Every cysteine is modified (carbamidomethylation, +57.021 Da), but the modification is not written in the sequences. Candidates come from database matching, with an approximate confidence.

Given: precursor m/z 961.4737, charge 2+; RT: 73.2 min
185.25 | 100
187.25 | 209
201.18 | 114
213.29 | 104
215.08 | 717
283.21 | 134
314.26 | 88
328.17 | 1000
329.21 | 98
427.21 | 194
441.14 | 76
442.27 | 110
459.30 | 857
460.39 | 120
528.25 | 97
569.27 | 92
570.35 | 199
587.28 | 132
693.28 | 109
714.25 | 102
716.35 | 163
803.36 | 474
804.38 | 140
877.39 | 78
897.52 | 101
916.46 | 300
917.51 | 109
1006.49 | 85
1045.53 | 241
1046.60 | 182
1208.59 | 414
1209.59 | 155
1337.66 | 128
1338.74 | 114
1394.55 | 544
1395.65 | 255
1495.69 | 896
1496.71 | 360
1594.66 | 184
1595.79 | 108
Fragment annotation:
459.30	y4+
587.28	y5+ +Q
716.35	y6+ +E
803.36	y7+ +S
916.46	y8+ +I
1045.53	y9+ +E
1208.59	y10+ +Y
1337.66	y11+ +E
1394.55	y12+ +G
1495.69	y13+ +T
1594.66	y14+ +V
215.08	b2+ +DV
328.17	b3+ +L
427.21	b4+ +V
528.25	b5+ +T
714.25	b7+ +GE
877.39	b8+ +Y
1006.49	b9+ +E
441.14	y4-H2O+
442.27	y4-NH3+
569.27	y5-H2O+
570.35	y5-NH3+
460.39	y4+ 13C
804.38	y7+ 13C
917.51	y8+ 13C
1046.60	y9+ 13C
1209.59	y10+ 13C
1338.74	y11+ 13C
1395.65	y12+ 13C
1496.71	y13+ 13C
1595.79	y14+ 13C
Candidates, best first:
1. DVLVTGEYEISEQPNTK (prob. 0.99)
Modified residues: none
Precursor error: +0.6 ppm
Matched intensity: 89%
Bond coverage: 12 of 16
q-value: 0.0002
Source protein: Tmed10 protein (tmed10, Q6NWI7)
Position in protein: 42-58
Organism: Danio rerio
Neutral mass: 1920.933 Da

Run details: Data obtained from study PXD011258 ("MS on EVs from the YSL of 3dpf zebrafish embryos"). The sample material stems from Danio rerio. Sample conditions: material: extracellular vesicles. The peptides come from proteins digested with trypsin. Mass spectrometer LTQ Orbitrap, fragmentation HCD. Fragment m/z values are accurate only to about 0.5.